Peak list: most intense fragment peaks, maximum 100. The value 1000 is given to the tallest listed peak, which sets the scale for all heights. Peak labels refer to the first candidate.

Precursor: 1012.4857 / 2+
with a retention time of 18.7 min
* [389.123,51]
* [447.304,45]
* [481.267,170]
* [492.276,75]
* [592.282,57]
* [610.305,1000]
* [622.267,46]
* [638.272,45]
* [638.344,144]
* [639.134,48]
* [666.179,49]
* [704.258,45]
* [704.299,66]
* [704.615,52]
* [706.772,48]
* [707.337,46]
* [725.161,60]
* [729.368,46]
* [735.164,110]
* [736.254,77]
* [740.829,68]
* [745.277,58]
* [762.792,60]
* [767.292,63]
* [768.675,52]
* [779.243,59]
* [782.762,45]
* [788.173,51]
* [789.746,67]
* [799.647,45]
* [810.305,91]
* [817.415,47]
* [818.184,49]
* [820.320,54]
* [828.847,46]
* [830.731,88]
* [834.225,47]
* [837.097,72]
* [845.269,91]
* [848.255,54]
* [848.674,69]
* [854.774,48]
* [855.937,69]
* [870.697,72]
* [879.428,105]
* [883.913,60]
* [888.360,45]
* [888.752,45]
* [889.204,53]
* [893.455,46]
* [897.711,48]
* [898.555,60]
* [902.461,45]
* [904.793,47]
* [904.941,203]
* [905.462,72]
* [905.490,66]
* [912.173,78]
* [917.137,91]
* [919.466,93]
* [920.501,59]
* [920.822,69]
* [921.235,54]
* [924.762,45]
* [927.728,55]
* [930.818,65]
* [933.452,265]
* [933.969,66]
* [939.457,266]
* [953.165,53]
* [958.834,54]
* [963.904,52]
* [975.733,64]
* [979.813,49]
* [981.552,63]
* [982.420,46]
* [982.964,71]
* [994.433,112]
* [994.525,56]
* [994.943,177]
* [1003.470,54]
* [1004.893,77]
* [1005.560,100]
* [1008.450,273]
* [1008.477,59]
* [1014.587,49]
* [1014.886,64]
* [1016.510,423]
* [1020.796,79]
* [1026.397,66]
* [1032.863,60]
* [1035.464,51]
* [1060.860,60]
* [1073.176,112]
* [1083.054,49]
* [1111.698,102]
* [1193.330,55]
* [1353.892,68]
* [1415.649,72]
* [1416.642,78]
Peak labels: 592.282 -> b7-H2O, 610.305 -> b7, 638.344 -> y6, 707.337 -> b8, 879.428 -> b10, 902.461 -> y9-NH3, 904.941 -> y18++, 919.466 -> y9, 933.452 -> y19++, 933.969 -> y19++ isotope, 939.457 -> b20++, 1003.470 -> parent-H2O++, 1008.450 -> b11, 1016.510 -> y10
Proposed sequence: SAGPPAEPATEPPPSPGHSLQ
Probability correct: 90%
Modifications: none
Mass error: -3.9 ppm
Matched intensity: 35%
Backbone bonds with an ion: 9 of 20
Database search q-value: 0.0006
Protein match: Aryl-hydrocarbon-interacting protein-like 1 (AIPL1, Q9NZN9)
Protein positions: 363-383
Observed mass: 2022.957 Da
Order not fixed by the main ion series: S1-A2, P4-E7, A9-T10, P13-S15, P16-L20

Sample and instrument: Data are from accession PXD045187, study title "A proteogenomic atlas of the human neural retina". The material is from Homo sapiens. The peptides result from digestion with chymotrypsin. For these measurements the instrument was timsTOF Pro 2.